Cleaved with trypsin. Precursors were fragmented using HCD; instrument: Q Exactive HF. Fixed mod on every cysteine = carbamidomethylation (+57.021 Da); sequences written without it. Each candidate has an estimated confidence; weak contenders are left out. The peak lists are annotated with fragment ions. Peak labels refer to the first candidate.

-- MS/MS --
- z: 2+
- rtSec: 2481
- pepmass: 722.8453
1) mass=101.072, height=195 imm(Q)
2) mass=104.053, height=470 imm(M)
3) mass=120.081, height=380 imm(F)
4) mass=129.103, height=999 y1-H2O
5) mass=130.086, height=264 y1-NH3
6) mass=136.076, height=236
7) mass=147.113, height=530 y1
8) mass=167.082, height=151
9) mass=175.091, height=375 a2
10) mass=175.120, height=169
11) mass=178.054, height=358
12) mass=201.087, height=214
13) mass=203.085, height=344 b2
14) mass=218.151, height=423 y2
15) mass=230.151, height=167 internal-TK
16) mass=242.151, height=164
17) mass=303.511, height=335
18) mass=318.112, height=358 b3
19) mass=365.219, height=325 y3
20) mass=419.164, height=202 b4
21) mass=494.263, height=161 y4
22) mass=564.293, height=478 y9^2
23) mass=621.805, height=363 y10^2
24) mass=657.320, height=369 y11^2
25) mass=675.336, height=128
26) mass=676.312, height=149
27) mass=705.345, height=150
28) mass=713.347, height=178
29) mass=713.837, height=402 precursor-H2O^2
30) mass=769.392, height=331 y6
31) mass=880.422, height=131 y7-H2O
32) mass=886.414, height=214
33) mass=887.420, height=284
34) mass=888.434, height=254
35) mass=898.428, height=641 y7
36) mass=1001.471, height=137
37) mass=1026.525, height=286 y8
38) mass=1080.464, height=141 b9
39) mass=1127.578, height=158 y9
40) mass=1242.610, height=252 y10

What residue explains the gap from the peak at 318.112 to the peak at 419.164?
Gap: 101.052 | Match: threonine (T) | Residue mass: 101.048

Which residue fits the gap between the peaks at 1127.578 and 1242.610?
The residue matching the gap of 115.032 is aspartate (D), residue mass 115.027.

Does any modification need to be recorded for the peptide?
No modification to report.

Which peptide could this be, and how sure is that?
MADTKEFQEFAK
Estimated probability: 99%
Also possible: none found